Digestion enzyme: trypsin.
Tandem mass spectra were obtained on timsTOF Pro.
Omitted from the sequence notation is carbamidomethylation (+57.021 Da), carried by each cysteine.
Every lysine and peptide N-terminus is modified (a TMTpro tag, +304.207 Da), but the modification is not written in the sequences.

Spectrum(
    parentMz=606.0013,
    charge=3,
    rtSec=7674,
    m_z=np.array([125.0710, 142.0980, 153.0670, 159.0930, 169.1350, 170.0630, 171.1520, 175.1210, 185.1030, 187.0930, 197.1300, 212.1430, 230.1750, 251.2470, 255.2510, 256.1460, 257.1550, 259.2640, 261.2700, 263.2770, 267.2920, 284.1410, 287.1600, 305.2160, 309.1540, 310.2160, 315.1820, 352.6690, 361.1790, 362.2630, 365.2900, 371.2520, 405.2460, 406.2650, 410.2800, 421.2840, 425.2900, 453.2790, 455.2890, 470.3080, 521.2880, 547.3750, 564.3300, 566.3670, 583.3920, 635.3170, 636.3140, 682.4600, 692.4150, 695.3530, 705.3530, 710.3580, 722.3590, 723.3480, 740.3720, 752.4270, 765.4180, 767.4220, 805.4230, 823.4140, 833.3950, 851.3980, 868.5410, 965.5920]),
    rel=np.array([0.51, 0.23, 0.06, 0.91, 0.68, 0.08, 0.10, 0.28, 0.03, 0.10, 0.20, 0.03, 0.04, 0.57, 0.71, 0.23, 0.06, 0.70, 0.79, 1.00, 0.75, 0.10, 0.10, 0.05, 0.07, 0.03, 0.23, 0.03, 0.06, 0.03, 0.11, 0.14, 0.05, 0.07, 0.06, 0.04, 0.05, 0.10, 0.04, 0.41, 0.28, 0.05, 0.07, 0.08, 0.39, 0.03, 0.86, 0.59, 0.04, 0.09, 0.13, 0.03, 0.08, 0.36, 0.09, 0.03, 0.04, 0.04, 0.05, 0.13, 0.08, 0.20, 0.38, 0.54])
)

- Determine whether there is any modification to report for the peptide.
  No, none to report.

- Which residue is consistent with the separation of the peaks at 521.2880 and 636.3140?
  The match is aspartate (D): gap 115.0260, residue mass 115.0269.

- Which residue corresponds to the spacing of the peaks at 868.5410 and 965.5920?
  Gap of 97.0510 observed, consistent with residue mass 97.0528 for proline (P).

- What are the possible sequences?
  #1 TDDSQPWVLPVVR - 99%

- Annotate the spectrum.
  * 159.0930 = immonium W
* 175.1210 = y1+
* 305.2160 = cleaved tag
* 406.2650 = b1+
* 453.2790 = y4-NH3+
* 470.3080 = y4+
* 521.2880 = b2+
* 566.3670 = y5-NH3+
* 583.3920 = y5+
* 636.3140 = b3+
* 682.4600 = y6+
* 692.4150 = internal PWVLPV
* 695.3530 = a4+
* 723.3480 = b4+
* 823.4140 = a5+
* 833.3950 = b5-H2O+
* 851.3980 = b5+
* 868.5410 = y7+
* 965.5920 = y8+

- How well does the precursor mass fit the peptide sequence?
  theoretical_mz=606.0023; error=-1.7 ppm.